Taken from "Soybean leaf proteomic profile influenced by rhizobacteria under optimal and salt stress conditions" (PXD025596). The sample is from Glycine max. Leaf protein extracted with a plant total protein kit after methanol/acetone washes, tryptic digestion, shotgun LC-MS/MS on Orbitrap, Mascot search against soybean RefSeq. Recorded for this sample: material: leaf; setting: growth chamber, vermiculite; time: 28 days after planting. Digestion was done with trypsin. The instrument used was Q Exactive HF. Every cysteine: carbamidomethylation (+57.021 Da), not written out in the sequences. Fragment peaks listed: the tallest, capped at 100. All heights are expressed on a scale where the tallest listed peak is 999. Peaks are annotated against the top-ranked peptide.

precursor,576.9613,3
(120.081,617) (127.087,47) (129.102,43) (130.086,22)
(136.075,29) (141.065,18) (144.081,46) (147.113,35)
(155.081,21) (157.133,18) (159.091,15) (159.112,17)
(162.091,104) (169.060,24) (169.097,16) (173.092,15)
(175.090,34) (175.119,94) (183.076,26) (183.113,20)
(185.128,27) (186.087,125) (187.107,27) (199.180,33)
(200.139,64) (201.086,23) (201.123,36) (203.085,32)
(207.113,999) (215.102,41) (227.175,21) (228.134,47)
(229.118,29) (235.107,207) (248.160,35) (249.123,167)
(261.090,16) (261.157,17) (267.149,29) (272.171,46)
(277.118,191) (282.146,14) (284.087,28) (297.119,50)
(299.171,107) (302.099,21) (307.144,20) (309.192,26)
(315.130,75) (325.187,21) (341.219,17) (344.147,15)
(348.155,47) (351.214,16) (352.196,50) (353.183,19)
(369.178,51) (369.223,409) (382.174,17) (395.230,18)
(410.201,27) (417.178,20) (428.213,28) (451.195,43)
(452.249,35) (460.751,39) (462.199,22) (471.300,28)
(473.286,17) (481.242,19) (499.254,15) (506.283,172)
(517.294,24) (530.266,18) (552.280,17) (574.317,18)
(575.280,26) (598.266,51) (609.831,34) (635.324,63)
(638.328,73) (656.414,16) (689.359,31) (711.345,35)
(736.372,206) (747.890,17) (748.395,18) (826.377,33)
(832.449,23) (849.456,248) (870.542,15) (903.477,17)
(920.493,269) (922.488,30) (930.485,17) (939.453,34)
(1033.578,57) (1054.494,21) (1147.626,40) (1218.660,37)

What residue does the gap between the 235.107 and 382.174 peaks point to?
The gap comes to 147.067. The residue that fits is phenylalanine (F), residue mass 147.068.

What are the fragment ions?
- y1, 175.119
- y2, 272.171
- y3, 369.223
- y4, 506.283
- y5, 635.324
- y6, 736.372
- y7, 849.456
- y8, 920.493
- y8++, 460.751
- y9, 1033.578
- y9++, 517.294
- y10, 1147.626
- y10++, 574.317
- y11, 1218.660
- y11++, 609.831
- y13++, 747.890
- b2, 235.107
- b3, 382.174
- y3-H2O, 351.214
- y3-NH3, 352.196
- a2, 207.113
- internal LA-CO, 157.133
- internal EA-CO, 173.092
- internal EA-H2O, 183.076
- internal LA, 185.128
- internal AN, 186.087
- internal NL-CO, 200.139
- internal EA, 201.086
- internal NL, 228.134
- internal FE-CO, 249.123
- internal FE, 277.118
- internal EAN-H2O, 297.119
- internal ANL, 299.171
- internal EAN, 315.130
- internal FEA, 348.155
- internal EANL, 428.213
- internal FEAN, 462.199
- internal LTEH, 481.242
- immonium F, 120.081
- y13++ isotope, 748.395

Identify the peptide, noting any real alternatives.
1. SFFEANLALTEHPPR	secure, 99%

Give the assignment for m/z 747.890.
The peak at m/z 747.890 comes from y13++, that is, the last 13 residues (FEANLALTEHPPR), charge 2+.

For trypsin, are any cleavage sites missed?
None were missed.